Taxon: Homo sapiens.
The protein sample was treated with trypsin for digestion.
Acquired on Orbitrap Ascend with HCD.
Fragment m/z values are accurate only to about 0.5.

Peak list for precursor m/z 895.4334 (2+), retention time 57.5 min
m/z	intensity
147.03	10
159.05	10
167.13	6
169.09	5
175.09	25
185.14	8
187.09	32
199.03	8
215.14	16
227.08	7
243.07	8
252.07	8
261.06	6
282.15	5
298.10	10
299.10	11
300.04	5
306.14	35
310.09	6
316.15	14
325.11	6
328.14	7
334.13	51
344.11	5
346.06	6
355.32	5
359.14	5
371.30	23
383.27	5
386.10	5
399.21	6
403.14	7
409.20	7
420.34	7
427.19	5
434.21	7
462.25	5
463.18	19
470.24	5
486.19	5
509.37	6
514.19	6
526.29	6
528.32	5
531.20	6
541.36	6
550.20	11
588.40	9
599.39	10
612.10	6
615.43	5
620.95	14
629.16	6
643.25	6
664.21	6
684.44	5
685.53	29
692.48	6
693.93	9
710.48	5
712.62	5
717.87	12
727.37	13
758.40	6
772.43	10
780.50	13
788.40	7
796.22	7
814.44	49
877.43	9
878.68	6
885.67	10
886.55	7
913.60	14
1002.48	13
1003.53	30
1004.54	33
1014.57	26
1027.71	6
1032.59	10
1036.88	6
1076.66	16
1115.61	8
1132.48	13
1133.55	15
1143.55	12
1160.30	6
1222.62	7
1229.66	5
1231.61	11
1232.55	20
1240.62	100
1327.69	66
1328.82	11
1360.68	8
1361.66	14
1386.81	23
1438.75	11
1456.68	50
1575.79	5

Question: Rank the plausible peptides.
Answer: FWESPETVSQLDSVR[+10.0083], probability 0.99

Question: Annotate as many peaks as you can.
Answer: 159.05 imm(W), 167.13 y1-H2O, 185.14 y1, 306.14 a2, 316.15 b2-H2O, 334.13 b2, 371.30 y3, 463.18 b3, 486.19 y4, 550.20 b4, 599.39 y5, 620.95 y11++, 710.48 y6-NH3, 727.37 y6, 758.40 b6-H2O, 814.44 y7, 877.43 b7, 913.60 y8, 1014.57 y9, 1143.55 y10, 1222.62 y11-H2O, 1240.62 y11, 1327.69 y12, 1328.82 y12 isotope, 1438.75 y13-H2O, 1456.68 y13

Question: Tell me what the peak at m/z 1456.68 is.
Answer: At m/z 1456.68: y13, corresponding to the last 13 residues (ESPETVSQLDSVR), charge 1+.

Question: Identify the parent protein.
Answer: SWI/SNF complex subunit SMARCC1 (SMARCC1, Q92922), residues 42 to 56.

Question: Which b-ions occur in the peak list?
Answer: b2, b3, b4 and b7.